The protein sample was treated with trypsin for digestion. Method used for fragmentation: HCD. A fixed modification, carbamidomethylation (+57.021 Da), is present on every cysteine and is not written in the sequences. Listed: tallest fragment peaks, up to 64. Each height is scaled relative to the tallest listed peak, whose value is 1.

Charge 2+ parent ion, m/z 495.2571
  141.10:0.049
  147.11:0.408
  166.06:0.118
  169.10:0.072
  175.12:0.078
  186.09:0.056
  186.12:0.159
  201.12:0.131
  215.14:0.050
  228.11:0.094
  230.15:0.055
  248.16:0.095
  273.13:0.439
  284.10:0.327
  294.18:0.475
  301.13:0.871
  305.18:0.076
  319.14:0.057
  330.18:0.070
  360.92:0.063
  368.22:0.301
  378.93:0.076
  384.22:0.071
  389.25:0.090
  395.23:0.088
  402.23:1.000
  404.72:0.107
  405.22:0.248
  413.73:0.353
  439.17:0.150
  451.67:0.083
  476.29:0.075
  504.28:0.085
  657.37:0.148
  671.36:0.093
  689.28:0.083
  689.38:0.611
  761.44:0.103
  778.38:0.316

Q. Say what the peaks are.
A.
mz,ion
147.11,y1 +K
248.16,y2 +T
305.18,y3 +G
402.23,y4 +P
689.38,y7 +SSL
413.73,y8 2+ +H
301.13,b2 +YH
230.15,y2-H2O
384.22,y4-H2O
404.72,y8-H2O 2+
273.13,a2
201.12,internal-SL

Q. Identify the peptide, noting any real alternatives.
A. YHSSLPGTK (confidence 99%)

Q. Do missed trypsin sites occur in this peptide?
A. No missed sites.

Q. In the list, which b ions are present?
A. b2.